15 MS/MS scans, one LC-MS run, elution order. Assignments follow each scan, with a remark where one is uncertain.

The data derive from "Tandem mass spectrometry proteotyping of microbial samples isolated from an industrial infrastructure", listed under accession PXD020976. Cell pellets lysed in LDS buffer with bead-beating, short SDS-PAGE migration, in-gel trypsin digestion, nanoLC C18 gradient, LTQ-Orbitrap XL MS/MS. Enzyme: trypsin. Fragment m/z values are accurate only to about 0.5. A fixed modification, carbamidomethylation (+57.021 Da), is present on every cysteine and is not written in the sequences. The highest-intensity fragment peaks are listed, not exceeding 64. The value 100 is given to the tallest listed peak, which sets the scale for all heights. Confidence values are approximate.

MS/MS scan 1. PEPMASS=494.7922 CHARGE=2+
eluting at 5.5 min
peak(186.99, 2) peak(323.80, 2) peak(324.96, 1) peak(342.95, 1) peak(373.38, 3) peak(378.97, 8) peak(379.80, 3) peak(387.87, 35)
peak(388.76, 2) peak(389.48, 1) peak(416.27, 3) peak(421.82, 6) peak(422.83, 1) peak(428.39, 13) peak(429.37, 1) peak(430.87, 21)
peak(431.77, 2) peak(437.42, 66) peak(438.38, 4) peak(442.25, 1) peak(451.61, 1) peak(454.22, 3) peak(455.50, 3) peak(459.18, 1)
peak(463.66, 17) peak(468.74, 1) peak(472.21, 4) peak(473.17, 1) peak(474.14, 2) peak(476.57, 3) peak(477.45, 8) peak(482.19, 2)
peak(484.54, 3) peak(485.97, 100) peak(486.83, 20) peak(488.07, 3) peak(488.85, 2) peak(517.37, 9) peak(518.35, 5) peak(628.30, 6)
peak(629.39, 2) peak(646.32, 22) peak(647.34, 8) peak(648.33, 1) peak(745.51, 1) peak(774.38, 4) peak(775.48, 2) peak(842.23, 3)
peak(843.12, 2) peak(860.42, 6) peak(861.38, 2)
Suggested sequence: DVKETLRK (0.95)
PTMs: none
Chemical formula: C42H77N13O14
Calculated monoisotopic mass: 987.5713 Da
Intensity explained: 68%
Ions assigned: 485.97: precursor-H2O²⁺, 437.42: y7²⁺, 387.87: y6²⁺, 646.32: y5, 428.39: y7-H2O²⁺, 517.37: y4, 378.97: y6-H2O²⁺, 647.34: y5 M+1, 628.30: y5-H2O, 472.21: b4, 774.38: y6, 454.22: b4-H2O, 416.27: y3, 186.99: a2, 775.48: y6 M+1, 473.17: b4 M+1

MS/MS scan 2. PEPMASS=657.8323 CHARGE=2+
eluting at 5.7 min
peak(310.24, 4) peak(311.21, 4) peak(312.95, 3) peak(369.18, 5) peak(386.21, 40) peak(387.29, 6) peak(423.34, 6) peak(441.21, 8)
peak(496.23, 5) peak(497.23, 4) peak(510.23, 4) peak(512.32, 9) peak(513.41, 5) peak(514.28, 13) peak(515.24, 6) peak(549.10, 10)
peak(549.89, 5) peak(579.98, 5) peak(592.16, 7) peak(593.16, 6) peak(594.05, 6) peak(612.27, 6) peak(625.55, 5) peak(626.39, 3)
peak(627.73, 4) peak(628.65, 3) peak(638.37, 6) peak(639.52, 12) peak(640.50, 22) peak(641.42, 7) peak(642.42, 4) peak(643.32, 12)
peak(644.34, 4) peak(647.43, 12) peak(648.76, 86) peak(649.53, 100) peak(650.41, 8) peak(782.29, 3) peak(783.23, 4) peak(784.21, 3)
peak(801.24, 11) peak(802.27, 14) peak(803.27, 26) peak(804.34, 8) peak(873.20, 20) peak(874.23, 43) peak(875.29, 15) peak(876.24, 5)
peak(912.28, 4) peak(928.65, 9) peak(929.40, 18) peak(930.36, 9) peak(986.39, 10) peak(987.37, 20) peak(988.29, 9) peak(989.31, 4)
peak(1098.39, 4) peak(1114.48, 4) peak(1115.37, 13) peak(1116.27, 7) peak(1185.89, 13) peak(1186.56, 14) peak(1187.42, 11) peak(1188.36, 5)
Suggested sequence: RDQDPAFVPNR (0.25)
Ions assigned: 648.76: precursor-H2O²⁺, 386.21: y3, 929.40: b8, 930.36: b8 M+1, 387.29: y3 M+1, 612.27: b5, 369.18: y3-NH3, 579.98: y10²⁺, 912.28: b8-NH3

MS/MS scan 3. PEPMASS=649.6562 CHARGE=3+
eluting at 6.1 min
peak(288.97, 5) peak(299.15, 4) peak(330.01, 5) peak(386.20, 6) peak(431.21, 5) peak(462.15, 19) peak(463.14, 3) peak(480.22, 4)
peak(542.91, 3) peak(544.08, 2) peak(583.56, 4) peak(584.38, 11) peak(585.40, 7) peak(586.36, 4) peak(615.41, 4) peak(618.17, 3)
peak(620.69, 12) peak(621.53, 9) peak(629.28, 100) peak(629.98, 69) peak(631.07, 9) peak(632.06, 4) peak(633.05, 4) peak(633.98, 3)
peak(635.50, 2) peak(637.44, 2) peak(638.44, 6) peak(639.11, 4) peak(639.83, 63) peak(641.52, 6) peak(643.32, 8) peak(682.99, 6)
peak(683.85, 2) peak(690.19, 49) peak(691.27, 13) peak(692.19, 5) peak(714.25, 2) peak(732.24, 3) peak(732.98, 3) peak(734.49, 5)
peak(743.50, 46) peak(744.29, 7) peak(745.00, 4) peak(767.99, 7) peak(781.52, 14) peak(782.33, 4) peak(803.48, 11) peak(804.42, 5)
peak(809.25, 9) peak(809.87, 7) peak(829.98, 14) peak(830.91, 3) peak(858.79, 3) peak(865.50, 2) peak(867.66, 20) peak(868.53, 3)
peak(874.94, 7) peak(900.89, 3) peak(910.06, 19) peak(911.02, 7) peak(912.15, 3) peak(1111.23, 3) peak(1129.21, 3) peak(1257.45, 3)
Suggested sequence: no confident match

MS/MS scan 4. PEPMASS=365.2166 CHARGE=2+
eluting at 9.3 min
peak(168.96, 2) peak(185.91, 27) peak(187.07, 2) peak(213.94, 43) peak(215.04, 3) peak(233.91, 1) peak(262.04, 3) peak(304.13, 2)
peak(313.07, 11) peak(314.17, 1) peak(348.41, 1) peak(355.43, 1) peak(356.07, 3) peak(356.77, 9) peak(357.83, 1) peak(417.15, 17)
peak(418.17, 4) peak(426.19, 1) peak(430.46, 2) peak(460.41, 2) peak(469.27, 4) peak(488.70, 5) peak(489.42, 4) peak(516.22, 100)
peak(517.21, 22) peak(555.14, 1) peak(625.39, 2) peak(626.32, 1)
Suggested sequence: VGGVIER (0.20) / VGGVLER (0.20)
Ions assigned for the first candidate: 516.22: y4, 213.94: b3, 185.91: a3, 517.21: y4 M+1, 417.15: y3, 313.07: b4, 418.17: y3 M+1, 356.07: precursor-H2O²⁺, 304.13: y2, 426.19: b5

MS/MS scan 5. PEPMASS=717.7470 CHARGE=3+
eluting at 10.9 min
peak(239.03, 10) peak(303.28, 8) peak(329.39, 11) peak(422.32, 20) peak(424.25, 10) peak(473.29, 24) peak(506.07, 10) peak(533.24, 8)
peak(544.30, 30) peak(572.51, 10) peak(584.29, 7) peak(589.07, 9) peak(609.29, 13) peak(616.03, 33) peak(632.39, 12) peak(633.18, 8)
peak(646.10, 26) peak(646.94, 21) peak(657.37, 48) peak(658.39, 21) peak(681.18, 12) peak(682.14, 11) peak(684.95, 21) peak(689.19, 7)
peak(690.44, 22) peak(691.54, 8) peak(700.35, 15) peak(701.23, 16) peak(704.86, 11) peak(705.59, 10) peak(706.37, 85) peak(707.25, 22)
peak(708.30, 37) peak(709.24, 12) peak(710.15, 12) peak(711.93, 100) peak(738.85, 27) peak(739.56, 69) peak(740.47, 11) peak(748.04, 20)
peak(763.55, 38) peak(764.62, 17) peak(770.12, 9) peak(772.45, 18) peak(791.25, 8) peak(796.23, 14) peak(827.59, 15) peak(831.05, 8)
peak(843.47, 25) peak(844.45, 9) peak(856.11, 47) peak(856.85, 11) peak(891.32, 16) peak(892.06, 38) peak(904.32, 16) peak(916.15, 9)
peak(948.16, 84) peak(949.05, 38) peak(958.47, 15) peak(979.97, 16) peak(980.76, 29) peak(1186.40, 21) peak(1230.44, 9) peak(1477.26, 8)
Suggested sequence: no confident match

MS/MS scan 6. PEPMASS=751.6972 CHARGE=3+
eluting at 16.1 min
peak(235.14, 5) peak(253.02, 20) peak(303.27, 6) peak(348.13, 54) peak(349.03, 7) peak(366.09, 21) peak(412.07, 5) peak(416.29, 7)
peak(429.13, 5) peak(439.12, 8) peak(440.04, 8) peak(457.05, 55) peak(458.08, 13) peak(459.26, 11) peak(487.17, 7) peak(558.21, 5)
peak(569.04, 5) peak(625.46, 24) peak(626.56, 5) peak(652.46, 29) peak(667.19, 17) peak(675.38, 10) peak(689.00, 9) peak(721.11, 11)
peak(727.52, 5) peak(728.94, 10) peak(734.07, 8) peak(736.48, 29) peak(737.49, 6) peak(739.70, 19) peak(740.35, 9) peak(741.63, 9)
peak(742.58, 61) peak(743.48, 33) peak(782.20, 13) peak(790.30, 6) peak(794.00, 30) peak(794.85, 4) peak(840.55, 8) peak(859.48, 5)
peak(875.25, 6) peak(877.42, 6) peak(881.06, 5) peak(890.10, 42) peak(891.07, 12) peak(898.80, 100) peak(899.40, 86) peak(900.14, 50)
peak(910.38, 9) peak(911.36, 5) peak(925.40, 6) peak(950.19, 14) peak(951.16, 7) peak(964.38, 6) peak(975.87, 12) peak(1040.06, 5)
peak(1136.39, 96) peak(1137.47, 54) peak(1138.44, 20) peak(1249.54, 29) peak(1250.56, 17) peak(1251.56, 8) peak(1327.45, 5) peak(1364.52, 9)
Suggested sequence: unassigned

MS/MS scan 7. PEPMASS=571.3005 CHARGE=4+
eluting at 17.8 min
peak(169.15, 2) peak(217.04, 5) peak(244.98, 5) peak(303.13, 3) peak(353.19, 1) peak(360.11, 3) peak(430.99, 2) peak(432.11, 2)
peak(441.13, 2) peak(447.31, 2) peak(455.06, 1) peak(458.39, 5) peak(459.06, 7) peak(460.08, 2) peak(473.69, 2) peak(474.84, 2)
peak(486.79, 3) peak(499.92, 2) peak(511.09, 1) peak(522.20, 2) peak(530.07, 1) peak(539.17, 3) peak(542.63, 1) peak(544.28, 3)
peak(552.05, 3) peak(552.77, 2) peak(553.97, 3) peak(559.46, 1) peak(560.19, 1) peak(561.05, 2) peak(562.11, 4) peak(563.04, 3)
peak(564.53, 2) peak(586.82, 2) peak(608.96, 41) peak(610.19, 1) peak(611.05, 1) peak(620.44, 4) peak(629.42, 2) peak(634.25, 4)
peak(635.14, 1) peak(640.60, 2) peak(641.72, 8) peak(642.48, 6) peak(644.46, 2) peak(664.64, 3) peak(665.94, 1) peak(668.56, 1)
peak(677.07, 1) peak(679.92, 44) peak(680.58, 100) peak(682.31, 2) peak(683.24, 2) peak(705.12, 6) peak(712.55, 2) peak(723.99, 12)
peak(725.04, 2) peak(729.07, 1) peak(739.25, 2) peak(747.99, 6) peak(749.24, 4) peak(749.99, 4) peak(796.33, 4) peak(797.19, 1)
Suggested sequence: IMDVLGRPIDEAGPIASDEKR (0.99)
PTMs: none
Chemical formula: C97H164N28O33S
Calculated monoisotopic mass: 2281.1736 Da
Intensity explained: 41%
Ions assigned: 679.92: y19³⁺, 608.96: y17³⁺, 723.99: b14-H2O²⁺ or y20³⁺, 641.72: y18³⁺, 459.06: b4, 217.04: a2, 244.98: b2, 749.24: y14²⁺, 634.25: y5, 303.13: y2, 360.11: b3, 522.20: y10²⁺, 460.08: b4 M+1, 586.82: y11²⁺, 635.14: y5 M+1

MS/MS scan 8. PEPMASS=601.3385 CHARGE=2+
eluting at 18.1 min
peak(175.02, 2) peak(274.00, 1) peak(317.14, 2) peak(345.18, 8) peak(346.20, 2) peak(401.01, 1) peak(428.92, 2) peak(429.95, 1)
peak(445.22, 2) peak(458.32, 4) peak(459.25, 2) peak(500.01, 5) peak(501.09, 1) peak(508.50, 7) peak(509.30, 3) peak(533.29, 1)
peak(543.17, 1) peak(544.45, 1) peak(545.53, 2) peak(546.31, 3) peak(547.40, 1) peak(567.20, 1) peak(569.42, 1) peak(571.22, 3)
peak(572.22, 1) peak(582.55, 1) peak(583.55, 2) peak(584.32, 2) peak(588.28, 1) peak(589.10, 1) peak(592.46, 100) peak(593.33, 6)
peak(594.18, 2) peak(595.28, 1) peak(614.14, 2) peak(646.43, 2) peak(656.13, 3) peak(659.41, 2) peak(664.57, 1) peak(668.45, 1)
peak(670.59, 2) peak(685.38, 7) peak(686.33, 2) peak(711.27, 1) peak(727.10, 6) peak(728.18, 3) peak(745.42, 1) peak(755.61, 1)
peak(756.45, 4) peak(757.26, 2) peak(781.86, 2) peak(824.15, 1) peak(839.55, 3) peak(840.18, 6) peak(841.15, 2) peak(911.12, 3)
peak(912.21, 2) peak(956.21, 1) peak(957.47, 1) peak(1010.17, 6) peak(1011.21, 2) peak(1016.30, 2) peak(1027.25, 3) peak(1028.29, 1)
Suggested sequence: QGPYANLIAVR (0.90)
PTMs: none
Chemical formula: C54H88N16O15
Calculated monoisotopic mass: 1200.6615 Da
Intensity explained: 53%
Ions assigned: 592.46: precursor-H2O²⁺, 345.18: y3, 685.38: y6, 756.45: y7, 458.32: y4, 571.22: y5, 686.33: y6 M+1, 175.02: y1, 757.26: y7 M+1, 459.25: y4 M+1, 572.22: y5 M+1

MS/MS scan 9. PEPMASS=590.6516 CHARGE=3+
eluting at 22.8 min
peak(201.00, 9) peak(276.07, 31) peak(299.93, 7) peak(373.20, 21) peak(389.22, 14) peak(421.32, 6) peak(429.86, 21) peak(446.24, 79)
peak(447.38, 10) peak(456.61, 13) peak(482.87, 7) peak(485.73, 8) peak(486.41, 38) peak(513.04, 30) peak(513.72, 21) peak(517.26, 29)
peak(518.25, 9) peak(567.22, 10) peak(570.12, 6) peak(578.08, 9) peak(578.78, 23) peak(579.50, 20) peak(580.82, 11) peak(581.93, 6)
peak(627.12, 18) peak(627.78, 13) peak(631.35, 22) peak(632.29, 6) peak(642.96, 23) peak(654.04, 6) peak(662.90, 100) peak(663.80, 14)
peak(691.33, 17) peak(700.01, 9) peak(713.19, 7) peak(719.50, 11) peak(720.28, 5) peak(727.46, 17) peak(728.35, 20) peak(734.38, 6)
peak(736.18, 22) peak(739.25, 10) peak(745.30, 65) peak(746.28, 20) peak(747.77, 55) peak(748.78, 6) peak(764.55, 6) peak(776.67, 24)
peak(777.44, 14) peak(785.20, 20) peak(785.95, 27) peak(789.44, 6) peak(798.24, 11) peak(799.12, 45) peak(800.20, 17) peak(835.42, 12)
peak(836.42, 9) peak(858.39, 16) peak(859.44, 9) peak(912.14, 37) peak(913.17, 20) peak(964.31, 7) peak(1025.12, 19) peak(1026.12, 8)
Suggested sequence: AEVGEVDVLINNAGITR (0.99)
PTMs: none
Chemical formula: C75H128N22O27
Calculated monoisotopic mass: 1768.9319 Da
Intensity explained: 67%
Ions assigned: 662.90: b13²⁺, 446.24: y4, 745.30: y7, 747.77: b15²⁺, 486.41: y9²⁺, 912.14: b9, 276.07: y2, 517.26: y5, 642.96: y12²⁺, 736.18: y14²⁺, 631.35: y6, 513.72: b10²⁺, 429.86: y8²⁺, 373.20: y7²⁺, 913.17: b9 M+1, 728.35: y7-NH3, 785.20: y15²⁺, 746.28: y7 M+1, 627.12: b12²⁺, 691.33: b14²⁺, 858.39: y8, 389.22: y3, 456.61: b9²⁺, 798.24: b16²⁺, 447.38: y4 M+1, 567.22: b6-H2O, 201.00: b2, 859.44: y8 M+1, 518.25: y5 M+1, 299.93: b3, 570.12: b11²⁺, 789.44: b16-H2O²⁺, 632.29: y6 M+1, 654.04: b13-H2O²⁺

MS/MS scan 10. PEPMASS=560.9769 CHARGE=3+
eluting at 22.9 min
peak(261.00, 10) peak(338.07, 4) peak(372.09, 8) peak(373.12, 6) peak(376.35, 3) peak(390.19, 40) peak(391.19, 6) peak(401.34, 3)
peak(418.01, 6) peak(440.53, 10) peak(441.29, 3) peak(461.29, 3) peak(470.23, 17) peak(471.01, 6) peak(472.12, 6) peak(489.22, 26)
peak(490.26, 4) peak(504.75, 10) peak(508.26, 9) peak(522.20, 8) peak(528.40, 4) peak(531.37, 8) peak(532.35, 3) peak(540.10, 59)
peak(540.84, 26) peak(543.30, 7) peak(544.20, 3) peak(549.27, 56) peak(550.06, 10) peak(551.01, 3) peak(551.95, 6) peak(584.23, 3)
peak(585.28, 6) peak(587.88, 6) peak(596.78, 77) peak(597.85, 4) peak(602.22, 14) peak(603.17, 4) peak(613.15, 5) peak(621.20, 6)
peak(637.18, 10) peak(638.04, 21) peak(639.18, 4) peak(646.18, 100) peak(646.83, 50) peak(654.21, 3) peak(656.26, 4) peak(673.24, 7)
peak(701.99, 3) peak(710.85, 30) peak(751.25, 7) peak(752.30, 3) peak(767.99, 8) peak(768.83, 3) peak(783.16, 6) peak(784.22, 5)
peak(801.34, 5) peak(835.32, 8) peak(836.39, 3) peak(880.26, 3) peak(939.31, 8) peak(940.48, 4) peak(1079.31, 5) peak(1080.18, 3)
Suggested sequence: QEAPLVLEQALVENK (0.99)
PTMs: none
Chemical formula: C74H125N19O25
Calculated monoisotopic mass: 1679.9094 Da
Intensity explained: 62%
Ions assigned: 646.18: b12²⁺, 596.78: b11²⁺, 540.10: b10²⁺, 390.19: y3, 710.85: b13²⁺, 489.22: y4, 638.04: b6, 602.22: y5, 440.53: b8²⁺, 504.75: b9²⁺, 261.00: y2, 637.18: b12-H2O²⁺, 767.99: b14²⁺ or y14-H2O²⁺, 522.20: y9²⁺ or b5-NH3, 372.09: y3-H2O, 751.25: b7, 673.24: y6, 621.20: b6-NH3, 391.19: y3 M+1, 1079.31: b10, 801.34: y7, 639.18: b6 M+1, 490.26: y4 M+1, 656.26: y6-NH3, 603.17: y5 M+1, 584.23: y5-H2O, 1080.18: b10 M+1, 880.26: b8, 752.30: b7 M+1, 401.34: y7²⁺

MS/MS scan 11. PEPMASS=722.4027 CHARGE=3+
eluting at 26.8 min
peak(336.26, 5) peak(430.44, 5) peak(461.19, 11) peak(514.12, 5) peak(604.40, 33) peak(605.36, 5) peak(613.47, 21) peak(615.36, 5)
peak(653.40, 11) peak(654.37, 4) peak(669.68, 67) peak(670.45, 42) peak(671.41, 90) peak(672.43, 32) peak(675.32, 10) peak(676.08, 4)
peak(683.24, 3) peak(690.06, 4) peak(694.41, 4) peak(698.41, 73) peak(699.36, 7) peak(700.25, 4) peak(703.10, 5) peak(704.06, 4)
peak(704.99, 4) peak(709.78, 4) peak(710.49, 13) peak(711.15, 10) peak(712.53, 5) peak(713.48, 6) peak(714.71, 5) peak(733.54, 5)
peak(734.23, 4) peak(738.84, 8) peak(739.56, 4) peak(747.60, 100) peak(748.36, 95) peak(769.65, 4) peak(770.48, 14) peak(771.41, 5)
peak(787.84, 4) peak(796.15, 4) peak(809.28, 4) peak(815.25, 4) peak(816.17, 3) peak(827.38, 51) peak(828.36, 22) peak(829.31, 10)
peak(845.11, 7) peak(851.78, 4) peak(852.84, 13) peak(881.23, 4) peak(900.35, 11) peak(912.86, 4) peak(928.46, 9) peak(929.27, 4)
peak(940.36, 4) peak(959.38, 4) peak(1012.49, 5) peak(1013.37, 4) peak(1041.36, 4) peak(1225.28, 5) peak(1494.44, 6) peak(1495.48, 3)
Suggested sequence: QTNLTAADPVTLLGVPIGTQR (0.90)
PTMs: none
Chemical formula: C94H161N27O31
Calculated monoisotopic mass: 2164.1852 Da
Intensity explained: 60%
Ions assigned: 747.60: b15²⁺, 671.41: y6, 698.41: b14²⁺, 669.68: b13²⁺, 827.38: y8, 604.40: b12-H2O²⁺, 672.43: y6 M+1, 828.36: y8 M+1, 613.47: b12²⁺, 770.48: y7, 852.84: b17²⁺, 653.40: y6-H2O, 461.19: y4, 336.26: y6²⁺, 771.41: y7 M+1, 733.54: y14²⁺, 815.25: b8, 683.24: b7-NH3

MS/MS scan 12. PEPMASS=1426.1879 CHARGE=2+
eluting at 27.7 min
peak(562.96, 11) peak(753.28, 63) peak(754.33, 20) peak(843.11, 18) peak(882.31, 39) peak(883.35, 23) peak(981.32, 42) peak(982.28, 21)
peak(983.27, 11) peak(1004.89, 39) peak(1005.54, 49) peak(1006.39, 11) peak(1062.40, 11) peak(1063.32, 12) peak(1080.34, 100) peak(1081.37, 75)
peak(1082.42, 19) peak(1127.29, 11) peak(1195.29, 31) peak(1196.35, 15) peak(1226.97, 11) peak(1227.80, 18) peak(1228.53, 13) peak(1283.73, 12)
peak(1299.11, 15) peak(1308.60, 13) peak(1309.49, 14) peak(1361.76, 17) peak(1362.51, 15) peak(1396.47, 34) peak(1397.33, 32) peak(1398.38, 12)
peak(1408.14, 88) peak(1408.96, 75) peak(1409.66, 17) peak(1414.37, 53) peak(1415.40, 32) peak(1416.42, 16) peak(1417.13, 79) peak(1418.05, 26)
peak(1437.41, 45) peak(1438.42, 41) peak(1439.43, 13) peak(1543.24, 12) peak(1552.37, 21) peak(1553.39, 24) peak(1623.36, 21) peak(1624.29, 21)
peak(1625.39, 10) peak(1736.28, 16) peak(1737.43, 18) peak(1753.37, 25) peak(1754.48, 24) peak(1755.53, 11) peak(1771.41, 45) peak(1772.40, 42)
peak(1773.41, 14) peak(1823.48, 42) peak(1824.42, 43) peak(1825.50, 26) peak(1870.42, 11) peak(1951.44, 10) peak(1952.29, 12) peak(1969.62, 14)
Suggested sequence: EGVITVEDGKSLADELDVVEGMQFDR (0.99)
PTMs: none
Chemical formula: C121H195N31O46S
Calculated monoisotopic mass: 2850.3593 Da
Intensity explained: 66%
Ions assigned: 1080.34: y9, 1417.13: precursor-H2O²⁺, 1081.37: y9 M+1, 753.28: y6, 1414.37: b14, 1771.41: b17, 1437.41: y12, 1824.42: y16 M+1, 981.32: y8, 1823.48: y16, 1772.40: b17 M+1, 1438.42: y12 M+1, 882.31: y7, 1004.89: y18²⁺, 1396.47: b14-H2O, 1397.33: b14-H2O M+1, 1415.40: b14 M+1, 1195.29: y10, 1553.39: y13 M+1, 883.35: y7 M+1, 1623.36: y14, 1624.29: y14 M+1, 982.28: y8 M+1, 1552.37: y13, 754.33: y6 M+1, 843.11: b8, 1361.76: y25²⁺, 1196.35: y10 M+1, 1969.62: b19, 1228.53: b12, 1308.60: y11, 1063.32: y9-NH3, 1283.73: y23²⁺, 1226.97: y22²⁺, 1062.40: y19²⁺ or y9-H2O

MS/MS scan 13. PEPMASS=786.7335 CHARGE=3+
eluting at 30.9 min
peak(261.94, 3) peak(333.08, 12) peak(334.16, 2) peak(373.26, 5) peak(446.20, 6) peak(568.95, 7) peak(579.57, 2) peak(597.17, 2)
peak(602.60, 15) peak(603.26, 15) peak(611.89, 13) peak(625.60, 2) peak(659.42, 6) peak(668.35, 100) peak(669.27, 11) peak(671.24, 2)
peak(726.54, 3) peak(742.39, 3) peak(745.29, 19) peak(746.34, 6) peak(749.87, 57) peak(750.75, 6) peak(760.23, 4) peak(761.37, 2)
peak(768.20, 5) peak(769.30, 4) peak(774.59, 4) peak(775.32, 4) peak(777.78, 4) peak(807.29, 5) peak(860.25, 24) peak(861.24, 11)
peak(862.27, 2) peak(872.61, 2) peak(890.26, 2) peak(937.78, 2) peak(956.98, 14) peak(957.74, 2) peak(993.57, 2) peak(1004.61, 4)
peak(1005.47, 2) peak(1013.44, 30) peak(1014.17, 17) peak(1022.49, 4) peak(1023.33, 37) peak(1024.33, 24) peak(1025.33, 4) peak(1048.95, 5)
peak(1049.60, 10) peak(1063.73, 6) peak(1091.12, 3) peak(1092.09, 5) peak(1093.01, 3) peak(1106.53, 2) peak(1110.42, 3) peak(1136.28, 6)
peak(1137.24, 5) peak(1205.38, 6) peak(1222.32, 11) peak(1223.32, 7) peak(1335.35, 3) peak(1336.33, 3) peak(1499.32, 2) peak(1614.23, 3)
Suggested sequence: QQNLLYDFSLIYDPMAIASR (0.99)
PTMs: none
Chemical formula: C107H164N26O32S
Calculated monoisotopic mass: 2357.1726 Da
Intensity explained: 71%
Ions assigned: 668.35: b11²⁺, 749.87: b12²⁺, 1023.33: y9, 1013.44: b17²⁺, 1024.33: y9 M+1, 860.25: y8, 745.29: y7, 602.60: b10-H2O²⁺, 956.98: b16²⁺, 611.89: b10²⁺, 333.08: y3, 861.24: y8 M+1, 1222.32: b10, 1223.32: b10 M+1, 446.20: y4, 746.34: y7 M+1, 807.29: b13²⁺, 373.26: y7²⁺, 1048.95: b18²⁺, 760.23: b6, 1022.49: b8, 261.94: y2, 597.17: b5, 937.78: y16²⁺, 761.37: b6 M+1, 1106.53: y19-H2O²⁺

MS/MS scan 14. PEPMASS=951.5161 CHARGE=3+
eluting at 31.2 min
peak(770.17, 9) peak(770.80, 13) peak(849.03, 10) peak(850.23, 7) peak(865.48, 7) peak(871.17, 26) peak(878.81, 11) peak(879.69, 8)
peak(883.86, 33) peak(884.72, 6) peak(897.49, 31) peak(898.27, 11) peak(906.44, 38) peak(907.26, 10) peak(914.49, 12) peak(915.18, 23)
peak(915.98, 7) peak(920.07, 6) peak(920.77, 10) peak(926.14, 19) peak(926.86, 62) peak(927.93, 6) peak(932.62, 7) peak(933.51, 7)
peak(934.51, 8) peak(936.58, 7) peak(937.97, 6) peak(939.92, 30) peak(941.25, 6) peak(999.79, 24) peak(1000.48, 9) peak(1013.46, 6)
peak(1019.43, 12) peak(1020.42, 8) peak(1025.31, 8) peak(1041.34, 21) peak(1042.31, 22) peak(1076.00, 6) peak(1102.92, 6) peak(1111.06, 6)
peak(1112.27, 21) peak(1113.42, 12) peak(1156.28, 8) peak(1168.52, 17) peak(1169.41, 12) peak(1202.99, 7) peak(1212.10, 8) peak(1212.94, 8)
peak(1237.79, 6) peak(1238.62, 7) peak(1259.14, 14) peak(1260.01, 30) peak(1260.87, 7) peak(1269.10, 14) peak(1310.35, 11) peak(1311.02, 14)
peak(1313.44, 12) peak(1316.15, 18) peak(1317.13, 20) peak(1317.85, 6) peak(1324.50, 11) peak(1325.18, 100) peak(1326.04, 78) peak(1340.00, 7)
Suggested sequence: QNILQQAGTAMLAQANSAPNSILSLLKG (0.60)
Ions assigned: 1325.18: b26²⁺, 906.44: b18²⁺, 897.49: b18-H2O²⁺, 871.17: b17²⁺, 1112.27: y11 or b22²⁺, 1041.34: y10, 1316.15: b26-H2O²⁺, 1168.52: b23²⁺, 914.49: y18²⁺, 1313.44: y13, 849.03: y17²⁺, 1000.48: y20²⁺, 770.17: b15²⁺, 1212.10: b24²⁺, 1025.31: b10, 1156.28: b11

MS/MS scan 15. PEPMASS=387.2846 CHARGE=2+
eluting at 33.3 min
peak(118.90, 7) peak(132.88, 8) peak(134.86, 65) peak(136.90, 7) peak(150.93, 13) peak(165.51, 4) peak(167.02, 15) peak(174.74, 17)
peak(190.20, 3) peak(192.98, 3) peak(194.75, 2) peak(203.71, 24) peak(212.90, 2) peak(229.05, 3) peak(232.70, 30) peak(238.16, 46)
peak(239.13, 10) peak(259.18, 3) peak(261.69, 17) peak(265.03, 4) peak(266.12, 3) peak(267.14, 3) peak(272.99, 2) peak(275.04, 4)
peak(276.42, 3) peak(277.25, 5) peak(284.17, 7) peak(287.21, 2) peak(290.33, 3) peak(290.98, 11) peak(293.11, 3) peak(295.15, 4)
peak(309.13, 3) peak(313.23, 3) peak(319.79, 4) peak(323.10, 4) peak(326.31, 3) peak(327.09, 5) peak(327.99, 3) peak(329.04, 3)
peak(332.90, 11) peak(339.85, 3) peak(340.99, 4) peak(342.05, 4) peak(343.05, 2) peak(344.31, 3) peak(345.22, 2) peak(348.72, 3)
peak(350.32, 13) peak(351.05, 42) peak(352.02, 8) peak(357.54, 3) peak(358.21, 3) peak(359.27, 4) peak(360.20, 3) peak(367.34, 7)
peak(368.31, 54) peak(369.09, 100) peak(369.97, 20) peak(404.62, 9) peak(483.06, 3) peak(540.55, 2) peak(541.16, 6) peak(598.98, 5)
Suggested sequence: unassigned